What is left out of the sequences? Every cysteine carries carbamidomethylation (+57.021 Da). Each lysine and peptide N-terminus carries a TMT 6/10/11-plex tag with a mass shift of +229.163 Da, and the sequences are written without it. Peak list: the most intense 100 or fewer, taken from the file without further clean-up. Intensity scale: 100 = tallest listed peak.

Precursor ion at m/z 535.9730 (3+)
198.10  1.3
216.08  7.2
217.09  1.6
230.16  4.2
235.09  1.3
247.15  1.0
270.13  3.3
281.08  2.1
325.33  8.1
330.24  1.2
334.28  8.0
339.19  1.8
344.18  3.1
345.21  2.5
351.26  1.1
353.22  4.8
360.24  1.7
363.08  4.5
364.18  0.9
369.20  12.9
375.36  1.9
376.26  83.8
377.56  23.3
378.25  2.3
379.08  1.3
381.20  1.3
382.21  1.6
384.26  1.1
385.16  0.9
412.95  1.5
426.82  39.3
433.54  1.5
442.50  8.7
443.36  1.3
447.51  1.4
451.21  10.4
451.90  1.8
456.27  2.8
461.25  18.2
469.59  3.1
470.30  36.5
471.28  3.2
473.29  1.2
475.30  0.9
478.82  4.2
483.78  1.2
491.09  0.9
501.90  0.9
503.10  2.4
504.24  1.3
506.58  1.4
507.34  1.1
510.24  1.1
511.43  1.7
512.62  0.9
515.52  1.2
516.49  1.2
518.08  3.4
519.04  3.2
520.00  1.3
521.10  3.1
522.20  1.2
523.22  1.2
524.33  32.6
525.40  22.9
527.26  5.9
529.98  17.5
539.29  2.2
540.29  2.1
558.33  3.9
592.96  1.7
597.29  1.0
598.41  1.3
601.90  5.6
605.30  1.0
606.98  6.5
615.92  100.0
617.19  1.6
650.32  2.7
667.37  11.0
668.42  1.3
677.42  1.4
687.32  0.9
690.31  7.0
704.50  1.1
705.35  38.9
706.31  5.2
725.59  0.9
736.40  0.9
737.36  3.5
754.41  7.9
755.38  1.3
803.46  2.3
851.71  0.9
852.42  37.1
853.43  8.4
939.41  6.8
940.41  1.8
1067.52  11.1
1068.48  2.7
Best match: LQSFFSQYK
Probability: 99%
Alternative assignments: nothing close
Formula: C71[13C]8H118N14[15N]2O19
Monoisotopic mass: 1604.8968 Da
Explained intensity: 71%
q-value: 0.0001
Neutral mass: 1604.897 Da
Peak identities:
| m/z | ion |
|---|---|
| 270.13 | y2^2 |
| 334.28 | y3^2 |
| 344.18 | b4-H2O^2 |
| 353.22 | b4^2 |
| 369.20 | y4-NH3^2 or y4-H2O^2 |
| 376.26 | y1 |
| 377.56 | y4^2 |
| 426.82 | b5^2 |
| 451.21 | y5^2 |
| 461.25 | b6-H2O^2 |
| 470.30 | b6^2 |
| 471.28 | b2 |
| 529.98 | p-H2O^3 |
| 539.29 | y2 |
| 558.33 | b3 |
| 615.92 | b8^2 |
| 650.32 | y3-NH3 |
| 667.37 | y3 |
| 668.42 | y3 M+1 |
| 705.35 | b4 |
| 706.31 | b4 M+1 |
| 737.36 | y4-NH3 |
| 754.41 | y4 |
| 755.38 | y4 M+1 |
| 852.42 | b5 |
| 853.43 | b5 M+1 |
| 939.41 | b6 |
| 940.41 | b6 M+1 |
| 1067.52 | b7 |
| 1068.48 | b7 M+1 |

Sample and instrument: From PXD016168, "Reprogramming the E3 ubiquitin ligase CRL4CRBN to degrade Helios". Sample origin: Homo sapiens. The protease used was trypsin. The mass spectrometer used was Orbitrap Fusion Lumos, with CID as the fragmentation method. Fragments were measured at unit resolution, so match them within 0.5 m/z.